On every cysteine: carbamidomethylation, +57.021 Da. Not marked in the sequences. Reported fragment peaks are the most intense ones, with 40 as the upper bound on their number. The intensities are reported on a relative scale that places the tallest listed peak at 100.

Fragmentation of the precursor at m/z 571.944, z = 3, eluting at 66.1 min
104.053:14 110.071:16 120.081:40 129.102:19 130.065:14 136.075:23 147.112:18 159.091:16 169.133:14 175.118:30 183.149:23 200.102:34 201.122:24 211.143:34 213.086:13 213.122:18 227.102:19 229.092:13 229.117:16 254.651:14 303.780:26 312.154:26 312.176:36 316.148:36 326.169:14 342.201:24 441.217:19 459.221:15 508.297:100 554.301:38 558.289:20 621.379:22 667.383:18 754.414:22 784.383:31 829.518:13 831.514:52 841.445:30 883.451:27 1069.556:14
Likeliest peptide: NNTWEDLSSLLEHR
Confidence: 99%
PTMs: none
Molecular formula: C73H112N22O26
Matched intensity: 29%
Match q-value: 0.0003
Measured neutral mass: 1712.810 Da
Peptide ends: one end was not made by the enzyme
Labelled peaks: imm H at 110.071 | imm W at 159.091 | y1 at 175.118 | b2 at 229.092 | y2 at 312.176 | DLS internal at 316.148 | y3 at 441.217 | y4 at 554.301 | y5 at 667.383 | y6 at 754.414 | y7 at 841.445 | y9 at 1069.556

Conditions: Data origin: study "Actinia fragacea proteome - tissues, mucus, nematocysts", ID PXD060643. The sample originates from Actinia fragacea. The sample: extract: SDT buffer protein extract, trypsin digest. Digested with trypsin. These are HCD spectra acquired on Q Exactive HF.